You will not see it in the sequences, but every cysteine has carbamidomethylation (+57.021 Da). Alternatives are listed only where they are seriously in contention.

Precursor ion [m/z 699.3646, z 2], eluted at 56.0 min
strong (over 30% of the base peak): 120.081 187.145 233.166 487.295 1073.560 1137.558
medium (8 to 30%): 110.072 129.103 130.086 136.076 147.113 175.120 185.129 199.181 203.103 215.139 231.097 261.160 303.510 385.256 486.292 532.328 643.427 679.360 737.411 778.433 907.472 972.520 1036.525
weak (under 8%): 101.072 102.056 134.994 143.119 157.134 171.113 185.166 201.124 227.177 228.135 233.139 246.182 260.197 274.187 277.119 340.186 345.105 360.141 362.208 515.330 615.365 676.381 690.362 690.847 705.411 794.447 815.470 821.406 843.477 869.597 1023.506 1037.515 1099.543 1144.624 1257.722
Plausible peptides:
#1 FITEEVM(+15.99)FPLR	confident
Chemical formula: C65H100N14O18S
Calculated monoisotopic mass: 1396.7061 Da
Precursor mass error: +6.1 ppm
Intensity explained: 64%
Source protein: Toxic anion resistance protein (KB449_22275, A0ABT6TN04)
Protein positions: 211-221
Precursor neutral mass: 1396.715 Da
Fragment ions:
* 102.056 = immonium E
* 120.081 = immonium F
* 175.120 = y_1
* 187.145 = IT-28 internal
* 203.103 = TE-28 internal
* 215.139 = IT internal
* 231.097 = TE internal
* 233.166 = a_2
* 261.160 = b_2
* 340.186 = y_5(2+)
* 360.141 = TEE internal
* 362.208 = b_3
* 385.256 = y_3
* 532.328 = y_4
* 615.365 = y_5-64
* 679.360 = y_5
* 690.362 = p-18(2+)
* 690.847 = p-17(2+)
* 778.433 = y_6
* 843.477 = y_7-64
* 907.472 = y_7
* 972.520 = y_8-64
* 1036.525 = y_8
* 1073.560 = y_9-64
* 1137.558 = y_9

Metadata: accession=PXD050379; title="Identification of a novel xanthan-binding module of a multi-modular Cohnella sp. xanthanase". The sample comes from Cohnella sp. Culture supernatants in LDS buffer, short NuPAGE run, in-gel trypsin digestion; nanoLC C18 110 min gradient on Q Exactive HF-X, positive DDA HCD; MaxQuant LFQ. Sample details: strain: 56 VKM B-36720; genome: JAZDQE000000000; material: culture supernatant (secretome); extract: in-gel tryptic digest. Digested with trypsin. Ions fragmented via HCD.